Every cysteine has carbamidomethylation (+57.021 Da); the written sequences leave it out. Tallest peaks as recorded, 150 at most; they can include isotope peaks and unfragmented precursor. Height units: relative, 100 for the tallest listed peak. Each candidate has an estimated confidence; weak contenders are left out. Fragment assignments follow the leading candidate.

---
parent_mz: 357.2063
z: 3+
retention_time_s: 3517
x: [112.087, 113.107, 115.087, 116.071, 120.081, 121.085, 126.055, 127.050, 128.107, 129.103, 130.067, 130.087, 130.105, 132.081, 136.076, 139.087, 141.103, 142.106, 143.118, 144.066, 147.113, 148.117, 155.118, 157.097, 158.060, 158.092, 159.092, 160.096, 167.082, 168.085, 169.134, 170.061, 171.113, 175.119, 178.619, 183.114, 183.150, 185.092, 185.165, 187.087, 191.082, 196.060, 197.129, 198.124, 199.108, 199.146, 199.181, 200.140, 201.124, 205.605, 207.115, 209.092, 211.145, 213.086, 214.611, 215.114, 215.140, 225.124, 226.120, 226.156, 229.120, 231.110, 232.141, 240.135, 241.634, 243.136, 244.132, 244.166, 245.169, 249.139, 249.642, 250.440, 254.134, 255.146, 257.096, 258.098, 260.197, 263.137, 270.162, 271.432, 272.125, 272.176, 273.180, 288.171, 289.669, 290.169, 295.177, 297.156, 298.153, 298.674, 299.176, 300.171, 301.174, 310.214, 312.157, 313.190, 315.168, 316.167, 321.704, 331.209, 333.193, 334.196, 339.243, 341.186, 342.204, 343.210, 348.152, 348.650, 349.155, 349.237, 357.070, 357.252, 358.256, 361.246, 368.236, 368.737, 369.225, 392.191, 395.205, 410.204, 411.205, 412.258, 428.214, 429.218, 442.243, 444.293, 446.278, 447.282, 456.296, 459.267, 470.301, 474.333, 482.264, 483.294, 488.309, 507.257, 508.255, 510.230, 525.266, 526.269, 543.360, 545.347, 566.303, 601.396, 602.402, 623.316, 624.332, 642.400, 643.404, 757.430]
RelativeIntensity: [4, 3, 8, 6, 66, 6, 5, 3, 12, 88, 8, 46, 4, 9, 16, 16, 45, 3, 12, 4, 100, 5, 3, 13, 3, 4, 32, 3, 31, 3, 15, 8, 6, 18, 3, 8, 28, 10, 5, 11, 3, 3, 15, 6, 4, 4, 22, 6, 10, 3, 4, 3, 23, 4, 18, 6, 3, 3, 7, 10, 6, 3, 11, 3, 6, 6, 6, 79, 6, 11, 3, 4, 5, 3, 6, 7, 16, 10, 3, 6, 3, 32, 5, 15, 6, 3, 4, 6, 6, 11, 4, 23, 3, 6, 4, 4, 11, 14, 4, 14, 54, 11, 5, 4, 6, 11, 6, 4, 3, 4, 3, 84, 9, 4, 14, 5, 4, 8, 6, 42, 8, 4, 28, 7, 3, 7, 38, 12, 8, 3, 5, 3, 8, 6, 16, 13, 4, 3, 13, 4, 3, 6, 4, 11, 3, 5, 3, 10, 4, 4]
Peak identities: 129.103 y1-H2O, 130.087 y1-NH3, 130.105 y1-H2O isotope, 147.113 y1, 148.117 y1 isotope, 157.097 b3^2, 159.092 immonium W, 160.096 immonium W isotope, 167.082 b2-H2O, 168.085 b2-H2O isotope, 185.092 b2, 205.605 b4-H2O^2, 214.611 b4^2, 215.114 b4^2 isotope, 254.134 b5-H2O^2, 263.137 b5^2, 295.177 b3-H2O, 310.214 internal-PVL, 312.157 internal-DPV, 313.190 b3, 315.168 internal-AKD, 316.167 y2-NH3, 321.704 y5^2, 333.193 y2, 334.196 y2 isotope, 410.204 b4-H2O, 411.205 b4-H2O isotope, 428.214 b4, 429.218 b4 isotope, 446.278 y3, 447.282 y3 isotope, 507.257 b5-H2O, 525.266 b5, 526.269 b5 isotope, 545.347 y4, 624.332 b6, 642.400 y5, 643.404 y5 isotope, 757.430 y6
Proposed peptides:
1. [Acetyl]-AAKDPVLWK - 0.85
Mods: acetylation on the N-terminus; Mass error: +0.3 ppm; Cleavages seen: 7 of 8; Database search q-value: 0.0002; Neutral mass: 1068.597 Da

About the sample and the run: The sample analysed here came from Bombyx mori. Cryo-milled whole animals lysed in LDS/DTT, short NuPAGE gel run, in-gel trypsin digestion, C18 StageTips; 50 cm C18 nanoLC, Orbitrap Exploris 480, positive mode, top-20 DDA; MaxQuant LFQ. The sample: material: whole animal; time: pupa, day 3 post-pupation; stage: pupa. Protein cleavage by trypsin. Precursors were fragmented using HCD; instrument: Orbitrap Exploris 480.